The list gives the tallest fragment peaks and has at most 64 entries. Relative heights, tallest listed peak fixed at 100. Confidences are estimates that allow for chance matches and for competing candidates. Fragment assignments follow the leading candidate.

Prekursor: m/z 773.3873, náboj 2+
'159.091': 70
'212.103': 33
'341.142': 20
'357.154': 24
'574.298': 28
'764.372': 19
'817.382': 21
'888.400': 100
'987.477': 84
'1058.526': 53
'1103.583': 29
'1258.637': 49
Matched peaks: 574.298 [y5] | 817.382 [y7 +QD] | 888.400 [y8 +A] | 987.477 [y9 +V] | 1058.526 [y10 +A] | 1258.637 [y12 +SL] | 357.154 [b3-H2O] | 764.372 [precursor-H2O 2+] | 159.091 [imm(W)]
Best candidate: WTSLAVAQDVNGER (very likely)
Chemical formula: C66H104N20O23; Matched intensity: 85%; Organism: Saccharomyces cerevisiae; Specificity: one end was not made by the enzyme; Residues whose order the peaks leave open: W1-T2, S3-L4, Q8-D9, V10-R14

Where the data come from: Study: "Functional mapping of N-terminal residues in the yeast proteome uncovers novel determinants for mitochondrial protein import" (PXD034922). The sample comes from Saccharomyces cerevisiae. Conditions of this sample: strain: BY4741; material: cells; genotype: ARD1-protein A tagged; treatment: bait Ard1p (NatA); extract: IgG affinity purification of translating ribosomes (sel-TRAP). Digestion: trypsin. Acquired on Q Exactive with HCD.